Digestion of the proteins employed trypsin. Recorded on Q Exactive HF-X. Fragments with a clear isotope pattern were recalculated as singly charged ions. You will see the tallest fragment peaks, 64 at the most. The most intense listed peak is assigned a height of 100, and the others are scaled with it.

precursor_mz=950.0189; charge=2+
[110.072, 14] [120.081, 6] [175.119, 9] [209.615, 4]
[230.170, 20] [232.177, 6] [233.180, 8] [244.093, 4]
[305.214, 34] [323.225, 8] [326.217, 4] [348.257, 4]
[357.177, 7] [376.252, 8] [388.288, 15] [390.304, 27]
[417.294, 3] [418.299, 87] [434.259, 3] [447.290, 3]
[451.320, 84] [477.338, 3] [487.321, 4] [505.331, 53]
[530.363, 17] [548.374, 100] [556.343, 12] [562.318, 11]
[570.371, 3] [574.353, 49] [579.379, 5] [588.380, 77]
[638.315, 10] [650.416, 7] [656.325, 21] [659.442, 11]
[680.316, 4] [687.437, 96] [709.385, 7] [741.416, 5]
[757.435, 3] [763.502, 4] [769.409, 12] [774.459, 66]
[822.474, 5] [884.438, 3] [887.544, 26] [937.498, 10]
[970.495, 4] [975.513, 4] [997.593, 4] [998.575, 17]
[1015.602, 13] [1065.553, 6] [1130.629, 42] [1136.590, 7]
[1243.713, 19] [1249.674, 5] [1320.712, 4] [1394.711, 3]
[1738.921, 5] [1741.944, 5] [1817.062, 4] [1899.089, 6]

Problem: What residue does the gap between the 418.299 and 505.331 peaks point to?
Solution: The observed gap, 87.032, agrees with the residue mass of serine (S), 87.032.

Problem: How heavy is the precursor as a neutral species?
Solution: 1898.023 Da, obtained as 2 × (m/z − 1.00728).

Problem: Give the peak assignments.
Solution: 451.320 -> y1 +K(tmtpro), 588.380 -> y2 +H, 774.459 -> y3 +W, 887.544 -> y4 +I, 1015.602 -> y5 +Q, 1130.629 -> y6 +D, 1243.713 -> y7 +I, 1394.711 -> y8 +C(triox), 418.299 -> b1 +(tmtpro)-I, 505.331 -> b2 +S, 656.325 -> b3 +C(triox), 769.409 -> b4 +I, 884.438 -> b5 +D, 570.371 -> y2-H2O, 757.435 -> y3-NH3, 998.575 -> y5-NH3, 487.321 -> b2-H2O, 638.315 -> b3-H2O, 390.304 -> a1, 477.338 -> a2, 741.416 -> a4, 244.093 -> internal DQ, 357.177 -> internal IDQ, 110.072 -> H immonium, 305.214 -> whole tag

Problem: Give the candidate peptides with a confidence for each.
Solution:
1. (tmtpro)-ISC(triox)IDQIWHK(tmtpro) (90%)